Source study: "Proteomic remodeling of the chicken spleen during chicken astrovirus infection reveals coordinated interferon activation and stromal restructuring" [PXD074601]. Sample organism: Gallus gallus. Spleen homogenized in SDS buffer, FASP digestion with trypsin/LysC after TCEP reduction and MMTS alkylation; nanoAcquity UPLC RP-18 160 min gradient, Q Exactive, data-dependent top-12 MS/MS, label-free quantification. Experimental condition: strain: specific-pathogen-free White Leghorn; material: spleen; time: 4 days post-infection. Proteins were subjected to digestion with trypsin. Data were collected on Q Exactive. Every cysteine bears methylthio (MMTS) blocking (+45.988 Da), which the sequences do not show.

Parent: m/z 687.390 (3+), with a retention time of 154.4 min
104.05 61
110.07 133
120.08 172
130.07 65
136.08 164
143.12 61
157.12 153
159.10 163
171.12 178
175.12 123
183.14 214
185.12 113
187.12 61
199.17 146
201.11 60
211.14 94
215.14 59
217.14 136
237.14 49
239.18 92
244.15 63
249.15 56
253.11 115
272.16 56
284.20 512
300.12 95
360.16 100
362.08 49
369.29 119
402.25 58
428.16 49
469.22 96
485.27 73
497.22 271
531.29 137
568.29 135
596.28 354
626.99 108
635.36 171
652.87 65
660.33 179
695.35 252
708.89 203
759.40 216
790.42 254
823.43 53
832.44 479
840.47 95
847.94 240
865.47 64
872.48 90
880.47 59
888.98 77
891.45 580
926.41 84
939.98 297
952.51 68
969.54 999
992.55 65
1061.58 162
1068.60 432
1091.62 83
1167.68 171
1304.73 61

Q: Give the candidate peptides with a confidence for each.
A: LGLIPFDHVVPLVEEINR
Conf.: 0.99

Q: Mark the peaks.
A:
mz,ion
110.07,immonium H
120.08,immonium F
143.12,a2
171.12,b2
175.12,y1
211.14,internal IP
237.14,internal HV
284.20,b3
402.25,y3
485.27,y8^2
497.22,internal PFDH
531.29,y4
596.28,internal PFDHV
652.87,y11^2
660.33,y5
695.35,internal PFDHVV
759.40,y6
823.43,y14-H2O^2
832.44,y14^2
872.48,y7
880.47,y15-NH3^2
888.98,y15^2
952.51,y8-NH3
969.54,y8
992.55,b9
1068.60,y9
1091.62,b10
1167.68,y10
1304.73,y11

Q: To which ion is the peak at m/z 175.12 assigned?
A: m/z 175.12 is assigned as y1, that is, the last residue (R), charge 1+.